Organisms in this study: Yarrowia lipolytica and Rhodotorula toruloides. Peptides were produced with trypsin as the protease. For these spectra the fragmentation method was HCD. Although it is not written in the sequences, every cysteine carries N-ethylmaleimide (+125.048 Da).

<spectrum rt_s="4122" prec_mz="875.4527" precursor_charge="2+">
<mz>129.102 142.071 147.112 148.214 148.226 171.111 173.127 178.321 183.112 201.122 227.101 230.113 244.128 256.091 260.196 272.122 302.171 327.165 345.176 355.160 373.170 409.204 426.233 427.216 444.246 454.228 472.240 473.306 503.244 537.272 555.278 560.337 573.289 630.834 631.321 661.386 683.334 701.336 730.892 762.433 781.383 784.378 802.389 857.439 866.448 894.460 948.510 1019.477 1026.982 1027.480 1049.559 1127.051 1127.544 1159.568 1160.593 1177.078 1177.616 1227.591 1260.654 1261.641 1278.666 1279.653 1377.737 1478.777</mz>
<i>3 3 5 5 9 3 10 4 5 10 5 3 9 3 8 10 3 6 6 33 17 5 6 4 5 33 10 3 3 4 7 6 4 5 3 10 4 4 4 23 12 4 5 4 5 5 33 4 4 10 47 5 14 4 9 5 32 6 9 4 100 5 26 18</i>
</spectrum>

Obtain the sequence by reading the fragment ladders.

The neutral mass is 1748.891 Da for the 2+ precursor at m/z 875.4527.

y ions in order from the C-terminus, measured from water plus a proton (19.018):
y1 147.112: +128.094 = K
y2 260.196: +113.084 = L/I
y4 473.306: +213.110 = possibly G + R, or N + V
y5 560.337: +87.031 = S
y6 661.386: +101.049 = T
y7 762.433: +101.047 = T
y8 948.510: +186.077 = W
y9 1049.559: +101.049 = T
y10 1177.616: +128.057 = Q
y11 1278.666: +101.050 = T
y12 1377.737: +99.071 = V
y13 1478.777: +101.040 = T
Final y -> MH+: 271.12 = possibly D + R

Reading from the N-terminal end, the b series starts at a proton (1.007):
b? 272.122: +271.115 = possibly D + R
b? 373.170: +101.048 = T
b? 472.240: +99.070 = V
b? 573.289: +101.049 = T
b? 802.389: +229.100 = possibly Q + T

Result: <gap 271.115>TVTQTWTTS<gap 213.110>LK, incomplete where a mass is shown. Each L may be isoleucine.

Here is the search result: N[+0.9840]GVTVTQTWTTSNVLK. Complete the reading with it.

271.115 Da is N[+0.9840]GV, whose residues add up to 271.117.
213.110 Da is NV, whose residues add up to 213.111.
Calculated mass 1748.894 Da; observed 1748.891 Da.

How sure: 99%
Identified fragments:
129.102 y1-H2O+
147.112 y1+
173.127 VT-CO internal
183.112 VT-H2O internal
201.122 VT internal
230.113 TQ internal
244.128 a3+
260.196 y2+
272.122 b3+
302.171 TVT internal
345.176 a4+
355.160 b4-H2O+
373.170 b4+
444.246 a5+
454.228 b5-H2O+
472.240 b5+
473.306 y4+
555.278 b6-H2O+
560.337 y5+
573.289 b6+
630.834 y11-H2O++
631.321 y11-NH3++
661.386 y6+
683.334 b7-H2O+
730.892 y13-H2O++
762.433 y7+
784.378 b8-H2O+
802.389 b8+
866.448 precursor-H2O++
948.510 y8+
1049.559 y9+
1160.593 y10-NH3+
1177.616 y10+
1260.654 y11-H2O+
1261.641 y11-NH3+
1278.666 y11+
1377.737 y12+
1478.777 y13+